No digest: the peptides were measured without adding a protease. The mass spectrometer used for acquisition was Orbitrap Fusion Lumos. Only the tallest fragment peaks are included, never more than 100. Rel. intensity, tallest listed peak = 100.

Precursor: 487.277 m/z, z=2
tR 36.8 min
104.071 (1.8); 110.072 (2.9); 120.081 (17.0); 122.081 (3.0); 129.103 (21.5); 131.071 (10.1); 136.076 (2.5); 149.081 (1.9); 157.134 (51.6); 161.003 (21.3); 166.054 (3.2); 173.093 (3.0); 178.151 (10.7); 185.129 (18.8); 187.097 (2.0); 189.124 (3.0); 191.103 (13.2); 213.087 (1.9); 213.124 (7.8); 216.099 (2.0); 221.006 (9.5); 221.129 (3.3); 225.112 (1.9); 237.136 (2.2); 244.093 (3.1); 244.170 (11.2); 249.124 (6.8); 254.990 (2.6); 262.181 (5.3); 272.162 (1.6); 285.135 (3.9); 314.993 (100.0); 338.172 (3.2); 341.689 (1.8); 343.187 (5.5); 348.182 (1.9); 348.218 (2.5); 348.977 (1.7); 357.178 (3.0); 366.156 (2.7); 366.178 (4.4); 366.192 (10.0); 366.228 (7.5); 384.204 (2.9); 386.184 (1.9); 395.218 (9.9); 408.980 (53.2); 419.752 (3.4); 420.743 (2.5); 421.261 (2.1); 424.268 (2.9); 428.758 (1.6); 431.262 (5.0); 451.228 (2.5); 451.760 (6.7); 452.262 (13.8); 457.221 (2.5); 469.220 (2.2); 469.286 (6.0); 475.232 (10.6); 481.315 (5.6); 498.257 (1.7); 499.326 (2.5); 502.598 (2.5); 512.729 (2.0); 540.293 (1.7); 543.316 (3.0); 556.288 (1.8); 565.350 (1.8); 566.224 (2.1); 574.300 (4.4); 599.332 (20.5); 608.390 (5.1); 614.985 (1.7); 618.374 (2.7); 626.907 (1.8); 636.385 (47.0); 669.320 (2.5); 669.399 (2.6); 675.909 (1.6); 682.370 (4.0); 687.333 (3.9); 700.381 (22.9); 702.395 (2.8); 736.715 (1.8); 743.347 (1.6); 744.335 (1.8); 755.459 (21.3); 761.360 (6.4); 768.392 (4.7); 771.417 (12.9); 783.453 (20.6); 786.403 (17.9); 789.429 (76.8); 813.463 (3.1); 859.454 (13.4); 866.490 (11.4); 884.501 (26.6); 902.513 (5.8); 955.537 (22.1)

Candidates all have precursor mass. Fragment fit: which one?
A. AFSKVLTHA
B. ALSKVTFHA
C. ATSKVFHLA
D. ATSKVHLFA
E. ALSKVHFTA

E, sequence ALSKVHFTA.

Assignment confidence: 0.99
Explained peaks: 789.43: y7, 157.13: a2, 636.39: b6, 884.50: b8, 755.46: a7, 783.45: b7, 185.13: b2, 120.08: F immonium, 452.26: internal SKVH, 191.10: y2, 771.42: y7-H2O, 866.49: b8-H2O, 475.23: y4, 395.22: y7++, 249.12: internal FT, 451.76: y8++, 902.51: y8, 481.32: b5-H2O, 343.19: y6-NH3++, 608.39: a6, 574.30: y5, 285.14: internal HF, 221.13: internal FT-CO, 338.17: y3, 173.09: y2-H2O, 384.20: internal VHF, 110.07: H immonium, 702.40: y6, 618.37: b6-H2O, 457.22: y4-H2O, 499.33: b5, 237.14: internal VH, 386.18: internal HFT, 556.29: y5-H2O, 272.16: b3